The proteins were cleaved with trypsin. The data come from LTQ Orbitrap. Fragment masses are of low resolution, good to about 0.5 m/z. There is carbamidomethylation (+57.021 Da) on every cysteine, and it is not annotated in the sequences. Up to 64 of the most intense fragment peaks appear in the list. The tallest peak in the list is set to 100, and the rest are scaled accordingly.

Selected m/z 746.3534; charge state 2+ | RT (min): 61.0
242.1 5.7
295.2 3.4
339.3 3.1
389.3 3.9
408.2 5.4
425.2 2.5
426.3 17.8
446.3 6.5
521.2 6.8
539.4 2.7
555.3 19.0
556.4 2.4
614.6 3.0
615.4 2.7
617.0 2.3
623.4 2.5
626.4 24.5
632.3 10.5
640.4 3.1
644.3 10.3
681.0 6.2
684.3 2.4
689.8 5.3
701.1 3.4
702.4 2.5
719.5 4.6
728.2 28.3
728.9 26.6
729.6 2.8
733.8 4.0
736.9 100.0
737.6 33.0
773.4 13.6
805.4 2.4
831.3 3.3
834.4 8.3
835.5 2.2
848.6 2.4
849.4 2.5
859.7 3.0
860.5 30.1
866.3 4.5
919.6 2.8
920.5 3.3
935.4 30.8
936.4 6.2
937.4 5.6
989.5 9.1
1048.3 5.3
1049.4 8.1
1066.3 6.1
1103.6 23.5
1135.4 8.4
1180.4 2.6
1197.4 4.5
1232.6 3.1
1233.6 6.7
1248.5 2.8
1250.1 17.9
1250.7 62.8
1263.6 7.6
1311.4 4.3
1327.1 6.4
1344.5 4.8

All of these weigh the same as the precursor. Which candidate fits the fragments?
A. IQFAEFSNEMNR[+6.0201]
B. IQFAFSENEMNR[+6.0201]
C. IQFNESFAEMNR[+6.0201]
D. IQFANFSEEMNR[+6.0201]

Which one? C, IQFNESFAEMNR[+6.0201]. A count of matched b and y ions gives 12 for A, 12 for B, 19 for C and 13 for D.

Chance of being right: 99%
Identified fragments: b2 at 242.1; y2 at 295.2; b3 at 389.3; y3 at 426.3; y4 at 555.3; y4 iso1 at 556.4; y5 at 626.4; b5 at 632.3; y11^2 at 689.8; b6-NH3 at 702.4; b6 at 719.5; precursor-H2O^2 at 736.9; y6 at 773.4; b7-H2O at 848.6; b7-NH3 at 849.4; y7 at 860.5; b8-H2O at 919.6; b8-NH3 at 920.5; y8 at 989.5; b9-NH3 at 1049.4; y9 at 1103.6; y10-H2O at 1232.6; y10-NH3 at 1233.6; y10 at 1250.7